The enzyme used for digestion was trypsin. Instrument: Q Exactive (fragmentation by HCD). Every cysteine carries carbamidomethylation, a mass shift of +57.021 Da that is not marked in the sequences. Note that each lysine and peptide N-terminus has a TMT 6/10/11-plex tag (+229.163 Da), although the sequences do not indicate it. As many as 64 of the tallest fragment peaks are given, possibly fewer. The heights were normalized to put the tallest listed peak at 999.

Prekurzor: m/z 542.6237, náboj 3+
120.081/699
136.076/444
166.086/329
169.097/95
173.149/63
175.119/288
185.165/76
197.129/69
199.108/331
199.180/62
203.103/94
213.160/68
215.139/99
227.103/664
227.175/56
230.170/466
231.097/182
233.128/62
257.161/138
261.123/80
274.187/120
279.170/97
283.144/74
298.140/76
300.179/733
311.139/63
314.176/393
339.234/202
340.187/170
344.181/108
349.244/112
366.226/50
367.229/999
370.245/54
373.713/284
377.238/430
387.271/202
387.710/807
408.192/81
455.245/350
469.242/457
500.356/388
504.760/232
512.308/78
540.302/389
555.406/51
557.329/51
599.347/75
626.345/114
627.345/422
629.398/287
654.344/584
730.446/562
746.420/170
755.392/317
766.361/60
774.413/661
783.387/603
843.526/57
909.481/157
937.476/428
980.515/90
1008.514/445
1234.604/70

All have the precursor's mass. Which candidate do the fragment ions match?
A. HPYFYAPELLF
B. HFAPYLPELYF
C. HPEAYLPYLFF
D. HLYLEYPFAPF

Answer: A

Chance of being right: 0.99
Ion assignments:
- b1, 367.23
- b4^2+, 387.71
- F immonium, 120.08
- internal PE, 227.10
- b4, 774.41
- tag ion, 230.17
- b5^2+, 469.24
- b6, 1008.51
- Y immonium, 136.08
- b5, 937.48
- b3, 627.35
- b3^2+, 314.18
- internal PE-CO, 199.11
- y1, 166.09
- b6^2+, 504.76
- a1, 339.23
- a4, 746.42
- internal PEL, 340.19
- a5, 909.48
- y2, 279.17
- internal AP, 169.10
- a6, 980.52
- internal PYF, 408.19
- internal PY, 261.12
- internal APE, 298.14
- a3, 599.35
- internal YF-CO, 283.14
- b8, 1234.60
- internal YF, 311.14
- internal LL-CO, 199.18
- internal PY-CO, 233.13
- internal LL, 227.18